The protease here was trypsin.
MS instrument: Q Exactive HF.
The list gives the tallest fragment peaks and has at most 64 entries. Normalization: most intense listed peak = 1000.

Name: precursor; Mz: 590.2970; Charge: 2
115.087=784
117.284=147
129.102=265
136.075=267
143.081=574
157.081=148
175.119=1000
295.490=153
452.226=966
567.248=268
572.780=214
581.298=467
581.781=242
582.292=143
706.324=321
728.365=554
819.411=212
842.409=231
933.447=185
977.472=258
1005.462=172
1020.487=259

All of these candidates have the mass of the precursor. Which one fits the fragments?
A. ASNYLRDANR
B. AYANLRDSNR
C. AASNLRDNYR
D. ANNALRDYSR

Select C (AASNLRDNYR).

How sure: very strong, 99%
Peak labels: y1 = 175.119, y3 = 452.226, a2 = 115.087, b2 = 143.081, b7 = 728.365, precursor-H2O++ = 581.298, y5-NH3 = 706.324, y4 = 567.248, Imm-Y = 136.075, y8-NH3 = 1020.487, a9 = 977.472, precursor-NH3++ = 581.781, b8 = 842.409, y6-NH3 = 819.411, y7-NH3 = 933.447, b9 = 1005.462